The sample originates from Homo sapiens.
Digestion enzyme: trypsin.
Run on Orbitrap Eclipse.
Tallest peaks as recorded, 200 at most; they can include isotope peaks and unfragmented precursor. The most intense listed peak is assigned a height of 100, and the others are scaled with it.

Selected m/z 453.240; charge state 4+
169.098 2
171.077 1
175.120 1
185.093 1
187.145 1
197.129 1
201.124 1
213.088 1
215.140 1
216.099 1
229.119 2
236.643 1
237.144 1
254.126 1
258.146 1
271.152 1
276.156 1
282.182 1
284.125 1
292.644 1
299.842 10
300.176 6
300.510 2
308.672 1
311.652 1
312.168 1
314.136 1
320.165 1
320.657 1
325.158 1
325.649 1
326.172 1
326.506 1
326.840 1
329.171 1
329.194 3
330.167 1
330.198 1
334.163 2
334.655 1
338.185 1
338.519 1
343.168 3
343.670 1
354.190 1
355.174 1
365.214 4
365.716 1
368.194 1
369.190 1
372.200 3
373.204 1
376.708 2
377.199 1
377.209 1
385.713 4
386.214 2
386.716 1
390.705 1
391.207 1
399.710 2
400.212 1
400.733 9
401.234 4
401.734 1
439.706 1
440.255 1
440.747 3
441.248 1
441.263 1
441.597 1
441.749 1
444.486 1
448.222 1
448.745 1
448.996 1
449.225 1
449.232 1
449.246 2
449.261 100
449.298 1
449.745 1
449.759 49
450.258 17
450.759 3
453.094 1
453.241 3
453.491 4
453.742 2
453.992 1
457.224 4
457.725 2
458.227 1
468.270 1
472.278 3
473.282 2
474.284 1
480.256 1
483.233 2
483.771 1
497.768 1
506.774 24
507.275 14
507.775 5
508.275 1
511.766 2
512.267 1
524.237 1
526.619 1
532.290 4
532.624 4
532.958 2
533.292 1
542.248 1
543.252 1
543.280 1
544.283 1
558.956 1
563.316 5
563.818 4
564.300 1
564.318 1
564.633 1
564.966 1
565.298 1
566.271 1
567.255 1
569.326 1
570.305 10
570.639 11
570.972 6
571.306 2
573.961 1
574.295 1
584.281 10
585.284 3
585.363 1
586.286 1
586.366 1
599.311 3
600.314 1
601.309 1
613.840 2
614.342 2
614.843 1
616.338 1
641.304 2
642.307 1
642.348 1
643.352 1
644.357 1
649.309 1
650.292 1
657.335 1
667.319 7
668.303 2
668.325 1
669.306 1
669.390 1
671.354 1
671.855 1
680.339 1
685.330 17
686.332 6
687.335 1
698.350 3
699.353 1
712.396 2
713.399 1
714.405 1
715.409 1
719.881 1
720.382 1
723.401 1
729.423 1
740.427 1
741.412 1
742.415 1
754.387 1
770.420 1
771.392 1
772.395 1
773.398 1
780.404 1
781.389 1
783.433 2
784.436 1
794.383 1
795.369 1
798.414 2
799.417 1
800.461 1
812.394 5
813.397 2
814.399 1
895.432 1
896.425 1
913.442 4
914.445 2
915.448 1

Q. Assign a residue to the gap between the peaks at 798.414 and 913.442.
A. Gap of 115.028 observed, consistent with residue mass 115.027 for aspartate (D).

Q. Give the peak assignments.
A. int(PA) (169.098) | y1 (175.120) | int(PD-CO) (185.093) | int(TL-CO) (187.145) | int(TL-H2O) (197.129) | int(LD-CO) (201.124) | int(PD) (213.088) | int(TL) (215.140) | b2 (216.099) | int(LD) (229.119) | int(NR) (271.152) | int(PAL) (282.182) | int(DPA) (284.125) | b5^2+ (292.644) | y8^3+ (299.842) | y8^3+ isotope (300.176) | y8^3+ 2nd isotope (300.510) | y5^2+ (308.672) | y3-NH3 (312.168) | int(PDT) (314.136) | int(LDP) (326.172) | y3 (329.194) | int(DTL) (330.167) | y3 isotope (330.198) | b6-H2O^2+ (334.163) | b6-NH3^2+ (334.655) | y9^3+ (338.185) | y9^3+ isotope (338.519) | b6^2+ (343.168) | b6^2+ isotope (343.670) | b3-H2O (354.190) | b3-NH3 (355.174) | y6^2+ (365.214) | y6^2+ isotope (365.716) | int(RPD) (369.190) | b3 (372.200) | b3 isotope (373.204) | b7-H2O^2+ (390.705) | b7-H2O^2+ isotope (391.207) | b7^2+ (399.710) | b7^2+ isotope (400.212) | y7^2+ (400.733) | int(LMR) (401.234) | y8-NH3^2+ (440.747) | y8-NH3^2+ isotope (441.248) | y8-NH3^2+ 2nd isotope (441.749) | b8-H2O^2+ (448.222) | y8^2+ (449.261) | y8^2+ isotope (449.759) | y8^2+ 2nd isotope (450.258) | y8^2+ 3rd isotope (450.759) | precursor^4+ (453.241) | precursor^4+ isotope (453.491) | precursor^4+ 2nd isotope (453.742) | precursor^4+ 3rd isotope (453.992) | b8^2+ (457.224) | b8^2+ isotope (457.725) | b8^2+ 2nd isotope (458.227) | y4-NH3 (468.270) | y13^3+ (480.256) | int(NRPD) (483.233) | y9-H2O^2+ (497.768) | y9^2+ (506.774) | y9^2+ isotope (507.275) | y9^2+ 2nd isotope (507.775) | y9^2+ 3rd isotope (508.275) | y14^3+ (532.290) | y14^3+ isotope (532.624) | y14^3+ 2nd isotope (532.958) | y14^3+ 3rd isotope (533.292) | int(PDTLD) (542.248) | int(PDTLD) isotope (543.252) | y10^2+ (563.316) | y10^2+ isotope (563.818) | y10^2+ 2nd isotope (564.318) | b5-H2O (566.271) | b5-NH3 (567.255) | int(PALMR) (569.326) | y15^3+ (570.305) | y15^3+ isotope (570.639) | y15^3+ 2nd isotope (570.972) | y15^3+ 3rd isotope (571.306) | b5 (584.281) | b5 isotope (585.284) | b5 2nd isotope (586.286) | y5-NH3 (599.311) | y5-NH3 isotope (600.314) | y11^2+ (613.840) | y11^2+ isotope (614.342) | y11^2+ 2nd isotope (614.843) | y5 (616.338) | a6 (657.335) | b6-H2O (667.319) | b6-NH3 (668.303) | b6-H2O isotope (668.325) | b6-NH3 isotope (669.306) | y12^2+ (671.354) | y12^2+ isotope (671.855) | b6 (685.330) | b6 isotope (686.332) | b6 2nd isotope (687.335) | y6-NH3 (712.396) | y6-NH3 isotope (713.399) | y13^2+ (719.881) | y13^2+ isotope (720.382) | y6 (729.423) | a7 (770.420) | b7-H2O (780.404) | b7-NH3 (781.389) | y7-NH3 (783.433) | y7-NH3 isotope (784.436) | b7 (798.414) | b7 isotope (799.417) | y7 (800.461) | b8-H2O (895.432) | b8 (913.442) | b8 isotope (914.445) | b8 2nd isotope (915.448)

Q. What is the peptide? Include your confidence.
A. TNRPDTLDPALMRPGR
Reliability: 0.99
Alternatives: none